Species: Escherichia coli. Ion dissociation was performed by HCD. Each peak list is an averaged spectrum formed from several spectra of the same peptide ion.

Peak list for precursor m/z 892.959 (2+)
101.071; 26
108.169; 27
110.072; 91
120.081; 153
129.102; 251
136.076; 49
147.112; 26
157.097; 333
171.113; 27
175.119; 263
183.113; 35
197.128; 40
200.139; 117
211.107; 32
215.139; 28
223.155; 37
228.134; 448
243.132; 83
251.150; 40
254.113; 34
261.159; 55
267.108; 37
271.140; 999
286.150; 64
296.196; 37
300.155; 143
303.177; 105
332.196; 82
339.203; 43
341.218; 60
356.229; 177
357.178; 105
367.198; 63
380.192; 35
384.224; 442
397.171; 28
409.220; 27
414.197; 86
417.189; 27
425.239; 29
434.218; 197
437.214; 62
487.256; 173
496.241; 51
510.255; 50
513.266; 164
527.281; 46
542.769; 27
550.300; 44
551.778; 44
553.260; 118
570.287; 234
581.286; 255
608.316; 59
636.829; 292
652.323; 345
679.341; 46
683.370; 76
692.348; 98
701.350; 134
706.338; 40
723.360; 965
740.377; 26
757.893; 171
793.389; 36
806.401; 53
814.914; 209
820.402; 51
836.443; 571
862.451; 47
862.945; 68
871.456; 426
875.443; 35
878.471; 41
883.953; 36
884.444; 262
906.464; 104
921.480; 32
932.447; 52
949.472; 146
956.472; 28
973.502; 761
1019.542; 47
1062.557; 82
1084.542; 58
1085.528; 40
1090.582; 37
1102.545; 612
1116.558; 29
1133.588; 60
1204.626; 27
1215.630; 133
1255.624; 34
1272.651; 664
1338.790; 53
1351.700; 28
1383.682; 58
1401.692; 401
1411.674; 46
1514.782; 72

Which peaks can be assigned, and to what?
101.071 → imm(Q)
110.072 → imm(H)
120.081 → imm(F)
129.102 → a1
157.097 → b1
171.113 → int GL
175.119 → y1
200.139 → int NL-CO
215.139 → int LE-CO
223.155 → int HI-CO
228.134 → int NL
243.132 → int LE
251.150 → int HI
254.113 → b2-NH3
267.108 → int EH
271.140 → b2
286.150 → y2-NH3
300.155 → int LEG
303.177 → y2
356.229 → a3
357.178 → int NLE
367.198 → b3-NH3
380.192 → int LEH
384.224 → b3
414.197 → int NLEG
417.189 → y3-NH3
434.218 → y3
437.214 → int GLEH
487.256 → y8(2+)
496.241 → b4-NH3
513.266 → b4
542.769 → y9-H2O(2+)
551.778 → y9(2+)
553.260 → b5-NH3
570.287 → b5
581.286 → y4
608.316 → y10(2+)
636.829 → y11(2+)
652.323 → y5
683.370 → b6
692.348 → y12-H2O(2+)
701.350 → y12(2+)
706.338 → y6-NH3
723.360 → y6
757.893 → y13(2+)
806.401 → y14-NH3(2+)
814.914 → y14(2+)
836.443 → y7
883.953 → p-H2O(2+)
884.444 → p-NH3(2+)
921.480 → a8
932.447 → b8-NH3
949.472 → b8
956.472 → y8-NH3
973.502 → y8
1062.557 → b9
1084.542 → y9-H2O
1085.528 → y9-NH3
1102.545 → y9
1116.558 → b10-NH3
1133.588 → b10
1204.626 → b11
1215.630 → y10
1255.624 → y11-NH3
1272.651 → y11
1351.700 → b12
1383.682 → y12-H2O
1401.692 → y12
1514.782 → y13

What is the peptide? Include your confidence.
[Carbamyl]-LNLEGLEHIAAFMQR, high

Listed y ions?
y1, y2, y3, y4, y5, y6, y7, y8, y9, y10, y11, y12, y13 and y14.

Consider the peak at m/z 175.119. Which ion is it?
That's y1 at m/z 175.119, in other words the last residue (R), charge 1+.

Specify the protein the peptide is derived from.
Glutathione S-transferase GstA (gstA, P0A9D2), residues 170 to 184.